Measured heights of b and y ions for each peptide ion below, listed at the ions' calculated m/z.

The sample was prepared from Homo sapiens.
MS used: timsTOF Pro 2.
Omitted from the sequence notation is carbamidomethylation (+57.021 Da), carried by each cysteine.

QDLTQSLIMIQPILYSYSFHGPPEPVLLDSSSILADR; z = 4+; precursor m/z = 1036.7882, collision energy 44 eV
1) 361.183;94 = y3
2) 761.415;39 = y7
3) 786.399;74 = b7
4) 848.447;78 = y8
5) 899.483;100 = b8
6) 1194.098;85 = y22²⁺
7) 1271.666;27 = b11
8) 1332.171;77 = y24²⁺

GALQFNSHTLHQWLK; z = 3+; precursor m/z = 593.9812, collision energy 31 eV
1) 446.276;50 = y3
2) 531.796;66 = y8²⁺
3) 575.312;49 = y9²⁺
4) 705.867;53 = y11²⁺
5) 711.394;49 = y5
6) 760.873;60 = b13²⁺
7) 769.897;100 = y12²⁺
8) 826.439;37 = y13²⁺
9) 925.525;37 = y7
10) 1062.584;28 = y8
11) 1069.542;22 = b10
12) 1520.739;6 = b13

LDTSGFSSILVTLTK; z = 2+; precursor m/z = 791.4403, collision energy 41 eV
1) 417.198;55 = b4
2) 462.292;65 = y4
3) 474.219;55 = b5
4) 561.361;75 = y5
5) 674.445;49 = y6
6) 708.320;45 = b7
7) 787.529;38 = y7
8) 795.352;33 = b8
9) 874.561;55 = y8
10) 961.593;100 = y9
11) 1021.520;60 = b10
12) 1108.661;80 = y10
13) 1120.589;46 = b11
14) 1165.683;23 = y11
15) 1252.715;44 = y12
16) 1353.762;63 = y13

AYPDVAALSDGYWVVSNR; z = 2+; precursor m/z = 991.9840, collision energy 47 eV
1) 376.194;64 = y3
2) 447.187;50 = b4
3) 475.262;30 = y4
4) 546.256;50 = b5
5) 574.331;42 = y5
6) 617.293;76 = b6
7) 688.330;62 = b7
8) 760.410;100 = y6
9) 801.414;77 = b8
10) 888.446;43 = b9
11) 923.473;61 = y7
12) 980.495;48 = y8
13) 1060.495;27 = b11
14) 1095.522;40 = y9
15) 1182.554;49 = y10
16) 1223.558;22 = b12
17) 1295.638;25 = y11
18) 1366.675;92 = y12
19) 1437.712;40 = y13

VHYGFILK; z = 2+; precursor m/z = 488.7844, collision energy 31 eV
1) 237.135;27 = b2
2) 260.197;26 = y2
3) 373.281;34 = y3
4) 400.198;70 = b3
5) 457.219;14 = b4
6) 520.349;31 = y4
7) 577.371;39 = y5
8) 604.288;10 = b5
9) 717.372;36 = b6
10) 740.434;100 = y6
11) 877.493;32 = y7

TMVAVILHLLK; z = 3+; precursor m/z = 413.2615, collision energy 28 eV
1) 233.095;69 = b2
2) 260.197;51 = y2
3) 312.216;80 = y5²⁺
4) 332.164;6 = b3
5) 368.758;34 = y6²⁺
6) 373.281;65 = y3
7) 403.201;59 = b4
8) 510.340;36 = y4
9) 623.424;19 = y5
10) 736.508;100 = y6
11) 835.576;38 = y7
12) 906.614;27 = y8

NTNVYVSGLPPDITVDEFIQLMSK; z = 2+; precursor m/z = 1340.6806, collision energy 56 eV
1) 365.185;45 = y3
2) 429.209;35 = b4
3) 592.273;40 = b5
4) 606.328;39 = y5
5) 691.341;51 = b6
6) 778.373;26 = b7
7) 835.394;30 = b8
8) 866.480;37 = y7
9) 948.479;100 = b9
10) 1045.531;60 = b10
11) 1257.611;36 = b12

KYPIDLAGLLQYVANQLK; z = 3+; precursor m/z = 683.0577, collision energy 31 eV
1) 365.710;70 = b6²⁺
2) 486.282;77 = b9²⁺
3) 502.298;56 = y4
4) 573.336;65 = y5
5) 606.853;81 = b11²⁺
6) 617.329;29 = b5
7) 672.404;42 = y6
8) 688.385;64 = b12²⁺
9) 730.413;23 = b6
10) 737.919;100 = b13²⁺
11) 835.467;59 = y7
12) 858.472;40 = b8
13) 894.488;43 = b16²⁺
14) 963.526;25 = y8
15) 971.556;35 = b9
16) 1076.610;12 = y9
17) 1084.640;54 = b10
18) 1212.699;36 = b11

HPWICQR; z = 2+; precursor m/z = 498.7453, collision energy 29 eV
1) 235.119;47 = b2
2) 421.198;37 = b3
3) 463.208;22 = y3
4) 534.282;26 = b4
5) 576.292;74 = y4
6) 694.313;23 = b5
7) 762.372;62 = y5
8) 822.372;20 = b6
9) 859.424;100 = y6

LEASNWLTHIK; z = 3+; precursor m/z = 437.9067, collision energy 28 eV
1) 243.134;60 = b2
2) 260.197;52 = y2
3) 314.171;53 = b3
4) 397.256;51 = y3
5) 399.237;54 = y6²⁺
6) 498.303;100 = y4
7) 499.775;96 = y8²⁺
8) 515.246;48 = b5
9) 599.814;83 = y10²⁺
10) 611.388;79 = y5
11) 701.325;53 = b6
12) 797.467;97 = y6
13) 911.510;45 = y7
14) 998.542;48 = y8
15) 1069.579;31 = y9

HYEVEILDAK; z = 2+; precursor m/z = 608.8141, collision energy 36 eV
1) 301.130;61 = b2
2) 446.261;37 = y4
3) 529.241;100 = b4
4) 559.345;7 = y5
5) 658.283;52 = b5
6) 688.388;35 = y6
7) 771.367;46 = b6
8) 916.499;31 = y8
9) 999.478;30 = b8
10) 1070.515;48 = b9
11) 1079.562;32 = y9